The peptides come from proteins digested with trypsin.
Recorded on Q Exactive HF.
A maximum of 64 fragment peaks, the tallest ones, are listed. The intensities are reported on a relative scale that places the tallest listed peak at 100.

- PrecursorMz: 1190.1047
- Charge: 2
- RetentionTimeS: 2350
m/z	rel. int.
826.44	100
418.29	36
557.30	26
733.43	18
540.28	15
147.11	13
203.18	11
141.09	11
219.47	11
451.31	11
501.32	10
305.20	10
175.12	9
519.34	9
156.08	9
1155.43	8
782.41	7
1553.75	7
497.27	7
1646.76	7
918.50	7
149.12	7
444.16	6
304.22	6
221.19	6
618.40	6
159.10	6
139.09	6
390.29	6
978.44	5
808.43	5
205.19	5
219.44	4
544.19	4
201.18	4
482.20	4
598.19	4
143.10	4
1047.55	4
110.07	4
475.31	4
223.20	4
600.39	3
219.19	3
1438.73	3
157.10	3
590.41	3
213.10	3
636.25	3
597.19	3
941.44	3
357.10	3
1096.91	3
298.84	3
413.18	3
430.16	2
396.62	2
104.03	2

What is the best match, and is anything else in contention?
[iTRAQ8plex]-LTVN[Deamidated]GQEYEVDPATPPSTR (99%)

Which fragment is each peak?
175.12 y1; 390.29 a1; 418.29 b1; 430.16 N[Deamidated]GQE internal; 501.32 b2-H2O; 519.34 b2; 540.28 y5-NH3; 557.30 y5; 590.41 a3; 600.39 b3-H2O; 618.40 b3; 733.43 b4; 808.43 y8-H2O; 826.44 y8; 918.50 b6; 941.44 y9; 1047.55 b7; 1438.73 b10; 1553.75 b11; 1646.76 y15

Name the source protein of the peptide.
2Fe-2S ferredoxin-type domain-containing protein (C7M84_017826, A0A3R7P924), residues 37 to 55.

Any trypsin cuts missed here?
No missed cleavages.

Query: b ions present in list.
b1, b2, b3, b4, b6, b7, b10 and b11.

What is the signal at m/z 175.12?
Identity of m/z 175.12: y1 - the last residue (R), charge 1+.